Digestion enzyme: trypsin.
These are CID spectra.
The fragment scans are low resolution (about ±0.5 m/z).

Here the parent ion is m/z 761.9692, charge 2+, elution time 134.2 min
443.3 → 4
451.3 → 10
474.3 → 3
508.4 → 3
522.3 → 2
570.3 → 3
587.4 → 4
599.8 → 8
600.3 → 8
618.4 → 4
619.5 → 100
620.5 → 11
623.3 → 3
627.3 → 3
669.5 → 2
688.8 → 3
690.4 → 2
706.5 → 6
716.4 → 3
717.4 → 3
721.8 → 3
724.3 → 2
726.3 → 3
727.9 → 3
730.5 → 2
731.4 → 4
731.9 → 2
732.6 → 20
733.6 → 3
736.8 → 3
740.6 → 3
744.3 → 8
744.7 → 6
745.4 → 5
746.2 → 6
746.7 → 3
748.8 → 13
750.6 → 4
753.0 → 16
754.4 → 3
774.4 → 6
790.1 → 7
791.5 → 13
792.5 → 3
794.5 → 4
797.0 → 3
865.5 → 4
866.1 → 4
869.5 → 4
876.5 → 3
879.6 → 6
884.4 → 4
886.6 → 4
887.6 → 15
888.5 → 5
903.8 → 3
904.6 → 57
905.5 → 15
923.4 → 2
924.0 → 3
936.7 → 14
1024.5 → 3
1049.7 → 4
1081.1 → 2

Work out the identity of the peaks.
- y1, 451.3
- y2, 522.3
- y3, 619.5
- y4, 732.6
- y5, 879.6
- y6, 936.7
- y7, 1049.7
- b4, 474.3
- b5, 587.4
- b7, 791.5
- b8, 904.6
- b5-NH3, 570.3
- b7-NH3, 774.4
- b8-H2O, 886.6
- b8-NH3, 887.6
- precursor-H2O 2+, 753.0
- y3 M+1, 620.5
- y4 M+1, 733.6
- b7 M+1, 792.5
- b8-NH3 M+1, 888.5
- b8 M+1, 905.5

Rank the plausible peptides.
NVFLLGFIPAK(tmtpro)
Conf.: 99%

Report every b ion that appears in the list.
b4, b5, b7 and b8.

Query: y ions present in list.
y1, y2, y3, y4, y5, y6 and y7.

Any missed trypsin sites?
No.